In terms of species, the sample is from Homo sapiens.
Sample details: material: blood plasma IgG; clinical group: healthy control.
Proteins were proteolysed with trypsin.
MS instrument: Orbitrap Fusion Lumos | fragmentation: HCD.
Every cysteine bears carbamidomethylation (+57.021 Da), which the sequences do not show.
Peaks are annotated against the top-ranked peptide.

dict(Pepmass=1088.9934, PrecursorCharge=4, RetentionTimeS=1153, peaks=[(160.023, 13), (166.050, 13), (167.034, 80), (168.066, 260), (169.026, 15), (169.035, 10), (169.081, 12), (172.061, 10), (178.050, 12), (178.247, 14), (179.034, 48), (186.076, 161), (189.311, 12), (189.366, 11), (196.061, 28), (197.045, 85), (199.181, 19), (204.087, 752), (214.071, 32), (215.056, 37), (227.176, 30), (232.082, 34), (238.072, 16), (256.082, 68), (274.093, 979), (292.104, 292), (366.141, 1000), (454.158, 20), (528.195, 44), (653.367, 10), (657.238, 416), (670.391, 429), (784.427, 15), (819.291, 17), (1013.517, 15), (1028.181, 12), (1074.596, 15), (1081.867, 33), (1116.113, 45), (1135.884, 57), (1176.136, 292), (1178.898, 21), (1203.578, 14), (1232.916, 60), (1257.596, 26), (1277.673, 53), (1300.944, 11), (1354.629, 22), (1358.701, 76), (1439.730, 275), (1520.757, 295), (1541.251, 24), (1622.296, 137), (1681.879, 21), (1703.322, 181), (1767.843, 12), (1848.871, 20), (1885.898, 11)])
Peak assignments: none
Call: not identified
Precursor neutral mass: 4351.944 Da